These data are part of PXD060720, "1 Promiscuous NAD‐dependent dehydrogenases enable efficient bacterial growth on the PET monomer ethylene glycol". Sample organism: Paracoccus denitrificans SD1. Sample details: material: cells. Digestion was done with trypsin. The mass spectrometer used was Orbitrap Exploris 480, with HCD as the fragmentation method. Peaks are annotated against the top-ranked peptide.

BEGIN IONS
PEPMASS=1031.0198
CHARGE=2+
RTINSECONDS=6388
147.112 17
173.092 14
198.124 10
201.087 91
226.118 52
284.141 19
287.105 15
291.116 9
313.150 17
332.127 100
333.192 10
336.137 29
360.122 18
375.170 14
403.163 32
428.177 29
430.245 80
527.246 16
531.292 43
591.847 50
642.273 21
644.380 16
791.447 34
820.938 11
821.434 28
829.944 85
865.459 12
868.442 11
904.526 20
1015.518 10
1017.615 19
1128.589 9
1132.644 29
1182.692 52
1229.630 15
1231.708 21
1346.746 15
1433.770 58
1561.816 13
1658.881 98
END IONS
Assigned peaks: 147.112 y1, 173.092 a2, 198.124 int PQ-CO, 201.087 b2, 226.118 int PQ, 284.141 int PW, 313.150 int PQS, 332.127 b3, 333.192 y2, 375.170 a4, 403.163 b4, 428.177 int PQSD, 430.245 y3, 527.246 int PQSDV, 531.292 y4, 642.273 int PQSDVD, 644.380 y5, 791.447 y6, 820.938 y14-H2O++, 821.434 y14-NH3++, 829.944 y14++, 865.459 y15++, 904.526 y7, 1017.615 y8, 1132.644 y9, 1231.708 y10, 1346.746 y11, 1433.770 y12, 1561.816 y13, 1658.881 y14
Hits:
1. AEMAPQSDVDLLFLTPWK [confident]
Modifications: none; Calculated monoisotopic mass: 2060.0289 Da; Mass error: -1.9 ppm; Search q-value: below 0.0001; Taxon: Paracoccus denitrificans; Precursor neutral mass: 2060.025 Da